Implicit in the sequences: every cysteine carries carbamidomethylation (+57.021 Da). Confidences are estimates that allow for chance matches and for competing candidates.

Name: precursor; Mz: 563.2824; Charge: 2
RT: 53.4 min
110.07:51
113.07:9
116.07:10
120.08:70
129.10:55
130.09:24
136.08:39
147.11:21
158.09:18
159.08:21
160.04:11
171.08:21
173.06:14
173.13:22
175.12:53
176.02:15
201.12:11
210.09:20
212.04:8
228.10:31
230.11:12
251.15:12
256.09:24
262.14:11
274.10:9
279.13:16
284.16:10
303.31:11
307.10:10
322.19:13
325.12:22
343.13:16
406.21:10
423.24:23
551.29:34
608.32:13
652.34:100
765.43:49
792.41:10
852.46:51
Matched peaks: y5 (652.34), imm(F) (120.08), y1 (175.12), y7 (852.46), y6 (765.43), y4 (551.29), b3-H2O (256.09), y3 (423.24), internal-SL-CO (173.13), internal-GT (159.08), y1-NH3 (158.09), b4-H2O (343.13), b2 (173.06), y2 (322.19), internal-TQ (230.11), internal-SL (201.12), y3-NH3 (406.21), b3 (274.10)
Possible peptides:
1. DGTSLTQTFR: near certain, 99%
Monoisotopic mass: 1124.5462 Da | Precursor error: +3.6 ppm | Backbone bonds with an ion: 8 of 9 | Protein: UBX domain-containing protein 1 (Ubxn1, Q922Y1) | Position in protein: 222-231 | Observed mass: 1124.550 Da | Termini: one end was not made by the enzyme | Residues whose order the peaks leave open: D1-G2

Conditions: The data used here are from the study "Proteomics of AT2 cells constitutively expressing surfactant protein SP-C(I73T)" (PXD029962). Sample species: Mus musculus. Conditions of this sample: strain: C57BL/6J; material: isolated lung alveolar type 2 cells; genotype: Sftpc I73T knock-in (I73T/CreERT). The peptides come from proteins digested with trypsin. Which instrument and fragmentation? Q Exactive HF and HCD.